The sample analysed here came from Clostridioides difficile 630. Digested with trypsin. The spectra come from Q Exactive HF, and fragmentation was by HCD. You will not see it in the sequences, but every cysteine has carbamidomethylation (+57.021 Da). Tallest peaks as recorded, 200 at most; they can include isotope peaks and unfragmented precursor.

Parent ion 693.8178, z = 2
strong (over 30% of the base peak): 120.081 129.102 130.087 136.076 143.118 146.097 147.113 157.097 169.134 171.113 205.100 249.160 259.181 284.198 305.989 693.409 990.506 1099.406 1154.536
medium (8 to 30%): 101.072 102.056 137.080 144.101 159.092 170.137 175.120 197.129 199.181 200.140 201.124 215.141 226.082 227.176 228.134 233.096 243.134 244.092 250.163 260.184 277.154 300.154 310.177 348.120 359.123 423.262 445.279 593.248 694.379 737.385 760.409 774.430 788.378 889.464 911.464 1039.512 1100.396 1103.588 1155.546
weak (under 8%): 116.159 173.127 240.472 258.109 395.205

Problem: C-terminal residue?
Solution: Lysine, i.e. K.

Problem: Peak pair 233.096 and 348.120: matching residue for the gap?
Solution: For a gap of 115.024, the match is aspartate (D), with residue mass 115.027.

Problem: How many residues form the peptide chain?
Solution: 11 residues in total.

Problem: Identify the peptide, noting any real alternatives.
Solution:
  TMDQDLMELYK, confident

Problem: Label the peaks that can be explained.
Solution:
136.076,immonium Y
205.100,a2
129.102,y1-H2O
147.113,y1
1154.536,y9
130.087,y1-NH3
310.177,y2
233.096,b2
359.123,internal-DQD
102.056,immonium E
423.262,y3
911.464,y7
1155.546,y9 13C
101.072,immonium Q
348.120,b3
137.080,immonium Y 13C
1039.512,y8

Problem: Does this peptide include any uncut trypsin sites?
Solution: Zero missed sites.

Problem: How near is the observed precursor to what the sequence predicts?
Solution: Theory gives m/z 693.8176; the error is then +0.3 ppm.

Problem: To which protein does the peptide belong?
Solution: Twitching motility protein PilT (CD630_35050, Q181A4), residues 316 to 326.